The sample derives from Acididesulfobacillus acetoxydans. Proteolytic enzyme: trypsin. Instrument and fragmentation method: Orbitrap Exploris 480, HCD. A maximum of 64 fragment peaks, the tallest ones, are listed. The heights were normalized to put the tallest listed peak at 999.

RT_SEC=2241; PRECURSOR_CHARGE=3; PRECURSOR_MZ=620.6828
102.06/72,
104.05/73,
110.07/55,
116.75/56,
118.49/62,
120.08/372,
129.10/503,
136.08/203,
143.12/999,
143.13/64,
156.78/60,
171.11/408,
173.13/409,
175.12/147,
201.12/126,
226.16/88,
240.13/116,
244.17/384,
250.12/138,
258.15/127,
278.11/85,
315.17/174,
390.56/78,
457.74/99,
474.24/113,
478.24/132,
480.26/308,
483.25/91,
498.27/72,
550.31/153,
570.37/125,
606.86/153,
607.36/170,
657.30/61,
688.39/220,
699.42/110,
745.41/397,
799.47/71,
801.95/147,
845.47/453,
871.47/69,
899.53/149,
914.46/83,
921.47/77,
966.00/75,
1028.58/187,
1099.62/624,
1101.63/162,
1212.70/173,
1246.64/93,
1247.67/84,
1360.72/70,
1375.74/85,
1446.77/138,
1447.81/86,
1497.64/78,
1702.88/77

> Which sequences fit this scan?
AVSINYIAETVERVAPK
Confidence: almost certain

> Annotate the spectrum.
imm(E) at 102.06, y1-H2O at 129.10, imm(Y) at 136.08, a2 at 143.12, b2 at 171.11, internal SI-CO at 173.13, internal SI at 201.12, y2-H2O at 226.16, b3-H2O at 240.13, y2 at 244.17, internal NY-CO at 250.12, b3 at 258.15, internal NY at 278.11, internal SIN at 315.17, internal SINY at 478.24, y10^2+ at 550.31, y5 at 570.37, y11^2+ at 606.86, y11^2+ 13C at 607.36, y12^2+ at 688.39, y6 at 699.42, y13^2+ at 745.41, y14^2+ at 801.95, y15^2+ at 845.47, y8 at 899.53, y9 at 1028.58, y10 at 1099.62, y11 at 1212.70, y12 at 1375.74, b13 at 1446.77

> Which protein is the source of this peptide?
GTP cyclohydrolase 1 type 2 homolog (DEACI_4038, A0A8S0Y4T4), residues 2 to 18.